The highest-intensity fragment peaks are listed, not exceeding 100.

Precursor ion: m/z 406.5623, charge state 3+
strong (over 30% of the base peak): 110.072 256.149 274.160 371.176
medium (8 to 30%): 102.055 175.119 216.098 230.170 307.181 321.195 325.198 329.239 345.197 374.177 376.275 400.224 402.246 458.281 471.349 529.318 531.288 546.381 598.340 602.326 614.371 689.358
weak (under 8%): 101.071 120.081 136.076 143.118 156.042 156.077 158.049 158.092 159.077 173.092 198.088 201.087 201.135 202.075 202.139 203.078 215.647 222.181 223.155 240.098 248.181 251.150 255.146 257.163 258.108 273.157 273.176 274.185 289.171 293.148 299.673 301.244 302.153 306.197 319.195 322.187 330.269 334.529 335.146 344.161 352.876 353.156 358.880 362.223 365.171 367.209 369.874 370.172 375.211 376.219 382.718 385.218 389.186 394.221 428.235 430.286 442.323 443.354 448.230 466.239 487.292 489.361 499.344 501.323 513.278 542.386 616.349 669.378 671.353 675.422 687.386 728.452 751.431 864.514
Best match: (+229.16)-DIASAEQVR
ID confidence: confident, 99%
Elemental formula: C48[13C]4H89N14[15N]O18; Explained intensity: 27%; Bond coverage: 8 of 8; Protein: 3-isopropylmalate dehydratase large subunit (leuC, A0A6P1ZH56); Organism: Oceanidesulfovibrio marinus
Ion assignments:
175.119	y1
274.185	y2
402.246	y3
531.288	y4
602.326	y5
689.358	y6
345.197	b1
458.281	b2
529.318	b3
616.349	b4
687.386	b5
158.092	y1-17
257.163	y2-17
385.218	y3-17
513.278	y4-18
671.353	y6-18
428.235	y8-18^2+
598.340	b4-18
669.378	b5-18
430.286	a2
501.323	a3
101.071	immonium Q
102.055	immonium E
230.170	cleaved tag

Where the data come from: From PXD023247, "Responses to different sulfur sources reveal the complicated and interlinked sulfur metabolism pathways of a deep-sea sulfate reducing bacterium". The sample derives from Oceanidesulfovibrio marinus. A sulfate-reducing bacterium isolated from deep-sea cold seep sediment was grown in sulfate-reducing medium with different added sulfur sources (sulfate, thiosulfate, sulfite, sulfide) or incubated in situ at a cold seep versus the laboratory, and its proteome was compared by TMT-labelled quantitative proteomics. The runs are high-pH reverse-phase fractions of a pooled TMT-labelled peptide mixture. Sample conditions: run type: fraction series; strain: CS1; material: cells. Protease used: trypsin. Instrument used: Q Exactive Plus. Fragmentation used: HCD.